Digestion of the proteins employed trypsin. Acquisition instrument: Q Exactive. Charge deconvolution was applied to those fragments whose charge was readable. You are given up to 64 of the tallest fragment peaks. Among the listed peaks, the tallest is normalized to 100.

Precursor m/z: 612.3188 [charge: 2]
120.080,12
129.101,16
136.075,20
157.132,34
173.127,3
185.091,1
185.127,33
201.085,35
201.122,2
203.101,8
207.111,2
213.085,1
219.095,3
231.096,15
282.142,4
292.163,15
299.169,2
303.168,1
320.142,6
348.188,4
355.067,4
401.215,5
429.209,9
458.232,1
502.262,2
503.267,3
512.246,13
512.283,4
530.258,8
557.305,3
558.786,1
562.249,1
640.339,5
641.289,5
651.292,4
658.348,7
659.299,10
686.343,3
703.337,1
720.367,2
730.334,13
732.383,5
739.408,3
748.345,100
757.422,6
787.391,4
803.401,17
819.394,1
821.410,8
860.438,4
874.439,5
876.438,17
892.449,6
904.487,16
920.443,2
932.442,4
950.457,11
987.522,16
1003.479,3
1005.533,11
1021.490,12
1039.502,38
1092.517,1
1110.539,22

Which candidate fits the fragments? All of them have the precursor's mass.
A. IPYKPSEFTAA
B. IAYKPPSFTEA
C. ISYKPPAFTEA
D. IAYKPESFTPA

B, which is IAYKPPSFTEA. Matched b and y fragment ions: 1 for A, 13 for B, 9 for C and 7 for D.

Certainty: near certain
Labelled peaks: 219.095 (y(2)) | 320.142 (y(3)) | 651.292 (y(6)) | 748.345 (y(7)) | 876.438 (y(8)) | 1039.502 (y(9)) | 1110.539 (y(10)) | 185.127 (b(2)) | 348.188 (b(3)) | 757.422 (b(7)) | 904.487 (b(8)) | 1005.533 (b(9)) | 503.267 (b(9)++) | 201.085 (y(2)-H2O) | 730.334 (y(7)-H2O) | 1021.490 (y(9)-H2O) | 1092.517 (y(10)-H2O) | 739.408 (b(7)-H2O) | 987.522 (b(9)-H2O) | 558.786 (b(10)-H2O++) | 157.132 (a(2)) | 185.091 (int. PS) | 203.101 (int. TE-CO) | 213.085 (int. TE-H2O) | 231.096 (int. TE) | 282.142 (int. PPS) | 292.163 (int. YK) | 429.209 (int. PPSF) | 530.258 (int. PPSFT) | 562.249 (int. PSFTE) | 659.299 (int. PPSFTE) | 120.080 (imm. F) | 136.075 (imm. Y)